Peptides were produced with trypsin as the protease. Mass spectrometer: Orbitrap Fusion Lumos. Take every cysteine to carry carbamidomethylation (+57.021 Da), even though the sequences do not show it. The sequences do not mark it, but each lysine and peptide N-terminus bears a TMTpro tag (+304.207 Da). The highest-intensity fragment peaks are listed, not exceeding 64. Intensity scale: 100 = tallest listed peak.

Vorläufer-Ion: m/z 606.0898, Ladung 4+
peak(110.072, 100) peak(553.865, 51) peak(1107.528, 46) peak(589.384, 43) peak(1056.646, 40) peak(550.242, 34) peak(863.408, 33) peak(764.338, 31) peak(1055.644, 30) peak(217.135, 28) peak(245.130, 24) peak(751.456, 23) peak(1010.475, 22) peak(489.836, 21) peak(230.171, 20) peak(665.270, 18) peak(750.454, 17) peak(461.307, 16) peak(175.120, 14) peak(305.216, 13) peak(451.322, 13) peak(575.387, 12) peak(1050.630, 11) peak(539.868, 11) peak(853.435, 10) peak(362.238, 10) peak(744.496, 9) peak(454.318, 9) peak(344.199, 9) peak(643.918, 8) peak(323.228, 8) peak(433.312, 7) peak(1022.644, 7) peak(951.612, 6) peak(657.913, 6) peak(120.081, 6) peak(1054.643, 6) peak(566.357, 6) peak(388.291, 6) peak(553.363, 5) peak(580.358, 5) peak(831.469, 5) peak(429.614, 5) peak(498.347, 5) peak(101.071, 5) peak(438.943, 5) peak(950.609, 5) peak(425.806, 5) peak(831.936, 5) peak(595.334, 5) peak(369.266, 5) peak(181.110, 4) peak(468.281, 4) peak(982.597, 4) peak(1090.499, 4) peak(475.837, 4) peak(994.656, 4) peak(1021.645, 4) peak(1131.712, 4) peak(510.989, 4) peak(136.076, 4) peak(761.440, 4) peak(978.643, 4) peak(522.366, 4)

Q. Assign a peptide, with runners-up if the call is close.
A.
- KLGAQAHPFVVDCSQR 99%

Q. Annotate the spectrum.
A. 101.071 Imm-Q; 110.072 Imm-H; 120.081 Imm-F; 175.120 y1; 217.135 internal PF-CO; 245.130 internal PF; 305.216 tag ion; 344.199 internal PFV; 369.266 b1++; 425.806 b2++; 438.943 b7+++; 454.318 b3++; 489.836 b4++; 550.242 y4; 553.865 b5++; 589.384 b6++; 657.913 b7++; 665.270 y5; 764.338 y6; 863.408 y7; 1010.475 y8; 1090.499 y9-NH3; 1107.528 y9